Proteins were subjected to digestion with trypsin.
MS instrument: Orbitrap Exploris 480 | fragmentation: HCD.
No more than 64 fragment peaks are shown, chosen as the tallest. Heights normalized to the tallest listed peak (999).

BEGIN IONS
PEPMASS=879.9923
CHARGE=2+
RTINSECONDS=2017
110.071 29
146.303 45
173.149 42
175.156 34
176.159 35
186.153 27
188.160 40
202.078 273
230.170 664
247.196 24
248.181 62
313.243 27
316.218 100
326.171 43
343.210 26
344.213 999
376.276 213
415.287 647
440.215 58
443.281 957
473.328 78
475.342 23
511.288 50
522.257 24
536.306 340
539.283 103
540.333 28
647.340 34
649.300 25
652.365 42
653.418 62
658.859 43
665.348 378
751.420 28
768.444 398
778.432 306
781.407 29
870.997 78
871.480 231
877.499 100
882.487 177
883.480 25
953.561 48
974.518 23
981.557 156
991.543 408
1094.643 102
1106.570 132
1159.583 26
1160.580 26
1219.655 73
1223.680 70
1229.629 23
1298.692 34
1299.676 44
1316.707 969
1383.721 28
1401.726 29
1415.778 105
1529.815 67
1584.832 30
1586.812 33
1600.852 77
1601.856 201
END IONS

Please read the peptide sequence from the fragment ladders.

Precursor m/z = 879.9923, charge = 2+, neutral mass = 1757.970 Da.

The y ladder begins at 19.018 (water plus a proton) and is read from the C-terminus:
y1 376.276: +357.258 = K(+229.16)
y2 536.306: +160.030 = C(+57.02)
y3 665.348: +129.042 = E
y4 778.432: +113.084 = L/I
y5 877.499: +99.067 = V
y6 991.543: +114.044 = N
y7 1106.570: +115.027 = D
y8 1219.655: +113.085 = L/I
y9 1316.707: +97.052 = P
y10 1415.778: +99.071 = V
Interval from the last y ion to the full peptide (MH+): 343.20 = N with the terminal +229.16

Here is the b series, read from the N-terminus and starting from a proton (1.007):
b1 344.213: +343.206 = N with the terminal +229.16
b2 443.281: +99.068 = V
b3 540.333: +97.052 = P
b4 653.418: +113.085 = L/I
b5 768.444: +115.026 = D
b6 882.487: +114.043 = N
b7 981.557: +99.070 = V
b8 1094.643: +113.086 = L/I
b9 1223.680: +129.037 = E
b10 1383.721: +160.041 = C(+57.02)
MH+ - H2O - last b ion: 357.25 = K(+229.16)

So the match is (tmt)-NVPLDNVIEC(cam)K(tmt), and its mass works out to 1757.975 Da. These steps cannot tell L from I.

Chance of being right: 0.99
Ions assigned: 230.17 [cleaved tag], 316.22 [a1], 326.17 [internal-PLD], 344.21 [b1], 376.28 [y1], 415.29 [a2], 440.22 [internal-PLDN], 443.28 [b2], 536.31 [y2], 539.28 [internal-PLDNV], 540.33 [b3], 647.34 [y3-H2O], 652.37 [internal-PLDNVI], 653.42 [b4], 658.86 [y9^2+], 665.35 [y3], 751.42 [b5-NH3], 768.44 [b5], 778.43 [y4], 871.00 [parent-H2O^2+], 871.48 [parent-NH3^2+], 877.50 [y5], 882.49 [b6], 953.56 [a7], 974.52 [y6-NH3], 981.56 [b7], 991.54 [y6], 1094.64 [b8], 1106.57 [y7], 1219.66 [y8], 1223.68 [b9], 1298.69 [y9-H2O], 1299.68 [y9-NH3], 1316.71 [y9], 1383.72 [b10], 1415.78 [y10]